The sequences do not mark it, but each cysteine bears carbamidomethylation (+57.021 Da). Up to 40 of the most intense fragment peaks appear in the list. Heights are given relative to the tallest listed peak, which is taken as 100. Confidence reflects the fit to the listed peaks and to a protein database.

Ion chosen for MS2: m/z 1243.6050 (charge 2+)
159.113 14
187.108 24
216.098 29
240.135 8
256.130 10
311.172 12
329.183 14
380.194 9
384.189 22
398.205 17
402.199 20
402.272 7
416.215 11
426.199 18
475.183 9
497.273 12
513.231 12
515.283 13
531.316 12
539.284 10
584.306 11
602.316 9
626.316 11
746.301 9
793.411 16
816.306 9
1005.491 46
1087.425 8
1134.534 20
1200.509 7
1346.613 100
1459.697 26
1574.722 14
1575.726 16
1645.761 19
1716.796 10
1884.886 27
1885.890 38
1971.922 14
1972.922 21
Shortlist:
#1 SVSQISPAAADLPDEPDFDEAALK: 99%
Modifications: none | Chemical formula: C108H168N26O41 | Monoisotopic mass: 2485.1860 Da | Precursor mass error: +3.8 ppm | Share of listed intensity explained: 89% | Bonds covered: 14 of 23 | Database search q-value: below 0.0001 | Observed mass: 2485.195 Da
Peaks accounted for: [(402.272, "y4"), (531.316, "y5"), (793.411, "y7"), (1005.491, "y9"), (1134.534, "y10"), (1346.613, "y12"), (1459.697, "y13"), (1574.722, "y14"), (1645.761, "y15"), (1716.796, "y16"), (1884.886, "y18"), (1971.922, "y19"), (187.108, "b2"), (402.199, "b4"), (515.283, "b5"), (602.316, "b6"), (256.130, "b3-H2O"), (384.189, "b4-H2O"), (497.273, "b5-H2O"), (584.306, "b6-H2O"), (159.113, "a2"), (216.098, "int SQ"), (240.135, "int PAA"), (311.172, "int PAAA"), (329.183, "int SQI"), (416.215, "int SQIS"), (426.199, "int PAAAD"), (475.183, "int PDFD"), (539.284, "int PAAADL"), (1575.726, "y14 M+1"), (1885.890, "y18 M+1"), (1972.922, "y19 M+1")]

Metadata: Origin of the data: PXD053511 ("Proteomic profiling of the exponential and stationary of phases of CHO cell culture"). Sample species: Cricetulus griseus. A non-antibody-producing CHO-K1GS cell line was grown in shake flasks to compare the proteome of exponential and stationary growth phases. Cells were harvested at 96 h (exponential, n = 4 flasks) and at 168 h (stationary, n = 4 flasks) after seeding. Experimental condition: strain: CHO-K1GS (non-antibody producing); material: cell pellet; medium: CD FortiCHO with 4 mM L-glutamine; treatment: cycloheximide before harvest; dose: 100 µg/ml for 5 min; time: 96 h (exponential phase). Cleavage enzyme: trypsin. Fragmentation by HCD; spectra measured on Orbitrap Eclipse.